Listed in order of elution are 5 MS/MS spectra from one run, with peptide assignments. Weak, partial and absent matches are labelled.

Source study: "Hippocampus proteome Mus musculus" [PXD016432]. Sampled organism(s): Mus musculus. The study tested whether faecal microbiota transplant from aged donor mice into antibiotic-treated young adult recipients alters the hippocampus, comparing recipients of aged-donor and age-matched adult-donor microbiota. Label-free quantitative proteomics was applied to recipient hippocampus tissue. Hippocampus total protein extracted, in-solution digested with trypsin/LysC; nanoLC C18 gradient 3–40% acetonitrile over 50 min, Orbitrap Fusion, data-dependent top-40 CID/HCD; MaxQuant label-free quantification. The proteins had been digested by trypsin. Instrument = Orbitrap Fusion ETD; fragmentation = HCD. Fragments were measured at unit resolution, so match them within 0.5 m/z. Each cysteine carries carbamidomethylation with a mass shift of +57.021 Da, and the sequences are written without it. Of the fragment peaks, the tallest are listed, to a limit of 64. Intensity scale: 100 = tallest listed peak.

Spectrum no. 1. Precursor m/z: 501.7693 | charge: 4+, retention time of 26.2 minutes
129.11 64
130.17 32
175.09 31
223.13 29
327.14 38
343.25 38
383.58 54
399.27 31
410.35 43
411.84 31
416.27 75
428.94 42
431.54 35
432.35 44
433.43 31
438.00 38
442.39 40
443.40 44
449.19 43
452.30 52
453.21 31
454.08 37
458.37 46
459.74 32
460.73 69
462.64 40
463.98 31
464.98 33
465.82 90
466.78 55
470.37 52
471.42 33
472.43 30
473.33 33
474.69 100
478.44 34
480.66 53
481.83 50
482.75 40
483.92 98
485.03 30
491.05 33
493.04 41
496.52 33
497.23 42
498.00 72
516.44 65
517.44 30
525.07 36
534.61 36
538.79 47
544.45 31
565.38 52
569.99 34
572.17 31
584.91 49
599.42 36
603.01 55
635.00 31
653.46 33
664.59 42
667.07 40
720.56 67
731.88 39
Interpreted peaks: y1 (175.09) | a2 (223.13) | y3 (343.25) | b4 (452.30) | y9^2 (516.44) | b5 (565.38) | y10^2 (584.91) | y5 (599.42) | b12^2 (635.00) | y13^2 (720.56)
Best match: HLSNLPSSHPVVHQQPAR (confidence 99%)
Theoretical neutral mass: 2003.0449 Da | Bonds covered: 8 of 17 | Order taken from the database: H1-N4, P6-S8, P10-V12, P16-A17

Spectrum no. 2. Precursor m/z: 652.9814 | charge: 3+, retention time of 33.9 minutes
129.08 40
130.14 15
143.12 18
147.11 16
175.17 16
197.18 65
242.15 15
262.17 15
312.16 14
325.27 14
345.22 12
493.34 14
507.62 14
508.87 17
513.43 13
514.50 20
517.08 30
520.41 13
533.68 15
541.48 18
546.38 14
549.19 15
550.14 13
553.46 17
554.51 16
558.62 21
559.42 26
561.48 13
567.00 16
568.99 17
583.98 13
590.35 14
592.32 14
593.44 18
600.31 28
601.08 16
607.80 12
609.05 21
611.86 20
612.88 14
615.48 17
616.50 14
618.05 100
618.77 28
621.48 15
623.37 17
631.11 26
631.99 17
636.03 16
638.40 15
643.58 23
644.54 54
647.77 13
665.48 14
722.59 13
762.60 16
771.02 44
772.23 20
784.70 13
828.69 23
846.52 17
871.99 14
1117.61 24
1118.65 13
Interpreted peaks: -
Best match: not identified

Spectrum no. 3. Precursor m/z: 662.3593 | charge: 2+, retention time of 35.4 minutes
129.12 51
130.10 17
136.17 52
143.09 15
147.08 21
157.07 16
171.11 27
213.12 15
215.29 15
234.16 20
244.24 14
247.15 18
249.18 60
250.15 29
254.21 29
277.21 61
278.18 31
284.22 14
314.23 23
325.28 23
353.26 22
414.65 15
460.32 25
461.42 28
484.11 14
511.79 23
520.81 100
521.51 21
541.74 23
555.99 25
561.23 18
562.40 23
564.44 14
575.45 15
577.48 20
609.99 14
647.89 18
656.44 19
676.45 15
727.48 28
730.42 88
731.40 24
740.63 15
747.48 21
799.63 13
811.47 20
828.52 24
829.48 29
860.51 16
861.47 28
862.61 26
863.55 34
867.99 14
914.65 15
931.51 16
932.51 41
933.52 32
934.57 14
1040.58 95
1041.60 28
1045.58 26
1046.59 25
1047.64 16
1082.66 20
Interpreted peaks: y1-H2O (129.12) | a2 (143.09) | y1 (147.08) | b2 (171.11) | y2 (234.16) | y5 (562.40) | y12^2 (577.48) | y7 (730.42) | y7 isotope (731.40) | y8-H2O (811.47) | y8 (829.48) | y11 (1082.66)
Best match: AVAPGVVPAPCASK (confidence 90%)
Theoretical neutral mass: 1322.7017 Da | Bonds covered: 7 of 13 | Order taken from the database: A1-V2, P4-V6, P8-A9, P10-A12

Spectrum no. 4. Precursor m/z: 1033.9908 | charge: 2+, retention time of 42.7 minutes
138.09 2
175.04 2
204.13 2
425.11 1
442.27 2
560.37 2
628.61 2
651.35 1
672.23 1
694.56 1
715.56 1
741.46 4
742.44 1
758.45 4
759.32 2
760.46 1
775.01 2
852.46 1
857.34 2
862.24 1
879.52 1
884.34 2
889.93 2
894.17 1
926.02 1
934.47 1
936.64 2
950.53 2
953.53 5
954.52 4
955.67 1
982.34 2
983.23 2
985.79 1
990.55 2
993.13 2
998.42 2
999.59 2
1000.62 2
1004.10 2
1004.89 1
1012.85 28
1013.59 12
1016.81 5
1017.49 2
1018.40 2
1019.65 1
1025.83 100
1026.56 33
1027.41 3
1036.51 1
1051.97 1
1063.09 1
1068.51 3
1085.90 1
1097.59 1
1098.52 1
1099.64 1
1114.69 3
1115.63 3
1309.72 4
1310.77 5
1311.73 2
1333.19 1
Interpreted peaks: y8 (953.53) | y9 (1068.51) | b10 (1114.69) | y11 (1310.77) | y11 isotope (1311.73)
Best match: ELAQAEDELDEAHNQARK (confidence 60%)

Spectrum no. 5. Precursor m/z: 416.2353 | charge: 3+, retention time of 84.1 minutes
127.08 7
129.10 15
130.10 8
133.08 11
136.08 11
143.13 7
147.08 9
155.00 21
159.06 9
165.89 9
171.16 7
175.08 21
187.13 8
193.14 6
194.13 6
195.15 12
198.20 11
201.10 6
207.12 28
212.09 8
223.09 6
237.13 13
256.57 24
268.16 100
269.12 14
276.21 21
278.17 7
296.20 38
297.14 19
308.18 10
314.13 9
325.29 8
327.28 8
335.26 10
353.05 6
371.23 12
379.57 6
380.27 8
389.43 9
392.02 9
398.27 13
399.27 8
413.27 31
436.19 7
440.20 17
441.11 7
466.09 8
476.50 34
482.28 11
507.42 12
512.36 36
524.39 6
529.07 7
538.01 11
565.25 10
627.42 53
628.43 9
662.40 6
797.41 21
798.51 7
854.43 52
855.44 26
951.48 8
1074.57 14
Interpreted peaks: a1 (129.10) | y1 (175.08) | b4^2 (256.57) | b5^2 (314.13) | y4 (507.42) | b4 (512.36) | b5 (627.42) | b5 isotope (628.43) | b7 (797.41) | b7 isotope (798.51)
Best match: RILEDLGFQR (confidence 98%)
Theoretical neutral mass: 1245.6830 Da | Bonds covered: 5 of 9 | Order taken from the database: R1-E4, F8-Q9